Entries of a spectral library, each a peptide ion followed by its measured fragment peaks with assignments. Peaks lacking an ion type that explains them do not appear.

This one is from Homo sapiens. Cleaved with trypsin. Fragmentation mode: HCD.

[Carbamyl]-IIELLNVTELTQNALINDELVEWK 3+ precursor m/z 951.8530
[
129.102 = 41 a1
130.086 = 8 y1-NH3
147.113 = 15 y1
157.097 = 38 b1
159.092 = 7 imm W
199.180 = 9 int LL-CO
214.119 = 5 int NV
215.139 = 6 int LT
227.175 = 9 int LL
228.134 = 6 int LN
230.113 = 5 int TQ
231.097 = 5 int TE
243.109 = 4 int QN
243.133 = 30 int IE
270.181 = 46 b2
299.172 = 5 int NAL
314.145 = 4 int QNA
333.192 = 29 y2
341.220 = 5 int LLN
344.155 = 4 int TQN
356.219 = 16 int IEL
359.120 = 7 int NDE
399.224 = 100 b3
444.223 = 22 y3-H2O
462.234 = 23 y3
472.204 = 7 int INDE
512.308 = 66 b4
528.280 = 6 int LVEW
561.303 = 16 y4
625.393 = 23 b5
739.439 = 5 b6
803.432 = 7 y6
821.479 = 4 b7-NH3
838.506 = 28 b7
1032.500 = 40 y8
1145.583 = 35 y9
1258.666 = 22 y10
1329.704 = 9 y11
1443.755 = 9 y12
]
Est. probability: 99%

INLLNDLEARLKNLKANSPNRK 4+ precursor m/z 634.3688
[
129.103 = 73 y1-H2O
199.180 = 12 int LL-CO
200.139 = 49 a2
211.108 = 21 b2-NH3
227.175 = 9 int LL
228.135 = 100 b2
341.219 = 41 b3
343.162 = 11 int LND
514.310 = 15 y4
618.036 = 12 y16³⁺
618.370 = 19 y16³⁺ iso1
630.111 = 14 precursor-NH3⁴⁺
630.368 = 20 precursor-NH3⁴⁺ iso1
694.392 = 66 y18³⁺
694.726 = 100 y18³⁺ iso1
715.388 = 28 y6
732.085 = 70 y19³⁺
769.781 = 73 y20³⁺
786.423 = 58 y7
805.478 = 10 y14²⁺
805.979 = 15 y14²⁺ iso1
807.798 = 24 y21³⁺
808.129 = 57 y21³⁺ iso1
870.004 = 9 y15²⁺
870.506 = 15 y15²⁺ iso1
914.517 = 13 y8
1041.084 = 33 y18²⁺
1097.622 = 14 y19²⁺
]
Est. probability: 99%